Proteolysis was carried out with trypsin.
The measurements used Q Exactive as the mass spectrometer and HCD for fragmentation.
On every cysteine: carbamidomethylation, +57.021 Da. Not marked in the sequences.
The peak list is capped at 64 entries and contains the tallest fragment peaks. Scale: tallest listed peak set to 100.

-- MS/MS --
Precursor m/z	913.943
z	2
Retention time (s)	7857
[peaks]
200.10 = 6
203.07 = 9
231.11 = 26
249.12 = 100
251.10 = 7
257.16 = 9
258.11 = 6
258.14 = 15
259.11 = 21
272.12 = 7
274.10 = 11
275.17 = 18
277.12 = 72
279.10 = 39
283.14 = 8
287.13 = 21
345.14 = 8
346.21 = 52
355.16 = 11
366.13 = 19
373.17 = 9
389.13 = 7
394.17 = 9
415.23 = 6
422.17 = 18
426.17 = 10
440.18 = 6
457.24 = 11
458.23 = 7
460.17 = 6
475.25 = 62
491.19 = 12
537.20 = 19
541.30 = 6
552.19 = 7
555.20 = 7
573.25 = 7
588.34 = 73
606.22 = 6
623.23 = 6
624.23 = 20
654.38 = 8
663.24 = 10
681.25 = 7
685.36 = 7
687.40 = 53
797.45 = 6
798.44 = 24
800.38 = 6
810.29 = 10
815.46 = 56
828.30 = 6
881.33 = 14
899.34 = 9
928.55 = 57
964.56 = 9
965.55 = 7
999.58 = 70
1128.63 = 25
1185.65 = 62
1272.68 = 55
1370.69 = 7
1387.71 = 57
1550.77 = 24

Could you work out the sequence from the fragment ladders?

The neutral mass is 1825.871 Da for the 2+ precursor at m/z 913.943.

The y series is read from the C-terminus and starts from water plus a proton (19.018):
y2 275.17: +256.15 = a gap that could be K + Q
y3 346.21: +71.04 = A
y4 475.25: +129.04 = E
y5 588.34: +113.09 = L/I
y6 687.40: +99.06 = V
y7 815.46: +128.06 = Q
y8 928.55: +113.09 = L/I
y9 999.58: +71.03 = A
y10 1128.63: +129.05 = E
y11 1185.65: +57.02 = G
y12 1272.68: +87.03 = S
y13 1387.71: +115.03 = D
y14 1550.77: +163.06 = Y
The whole peptide (MH+) lies 276.11 above the last y ion, matching a gap that could be E + F

b ions, from the N-terminus, starting at a proton (1.007):
b2 277.12: +276.11 = a gap that could be E + F
b3 440.18: +163.06 = Y
b4 555.20: +115.02 = D
b? 828.30: +273.10 = a gap that could be C(+57.02) + L/I, or S + W
b? 899.34: +71.04 = A

What the steps support is [gap 276.11]YDSGEALQVLEA[gap 256.15]; they leave the rest open. Each L may be isoleucine.

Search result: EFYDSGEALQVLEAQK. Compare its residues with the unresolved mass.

276.11: EF, 276.111 by calculation
256.15: QK, 256.154 by calculation
Whole peptide: calculated 1825.873 Da, measured 1825.871.

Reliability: secure
Ion assignments: 275.17 y2; 346.21 y3; 475.25 y4; 588.34 y5; 687.40 y6; 815.46 y7; 928.55 y8; 999.58 y9; 1128.63 y10; 1185.65 y11; 1272.68 y12; 1387.71 y13; 1550.77 y14; 277.12 b2; 440.18 b3; 555.20 b4; 828.30 b7; 899.34 b8; 257.16 y2-H2O; 258.14 y2-NH3; 457.24 y4-H2O; 458.23 y4-NH3; 797.45 y7-H2O; 798.44 y7-NH3; 685.36 y13-H2O 2+; 259.11 b2-H2O; 422.17 b3-H2O; 537.20 b4-H2O; 624.23 b5-H2O; 681.25 b6-H2O; 810.29 b7-H2O; 881.33 b8-H2O; 249.12 a2; 200.10 internal AQ; 203.07 internal DS; 251.10 internal YD-CO; 258.11 internal GEA; 274.10 internal SGE; 279.10 internal YD; 345.14 internal SGEA; 366.13 internal YDS; 389.13 internal DSGE; 426.17 internal FYD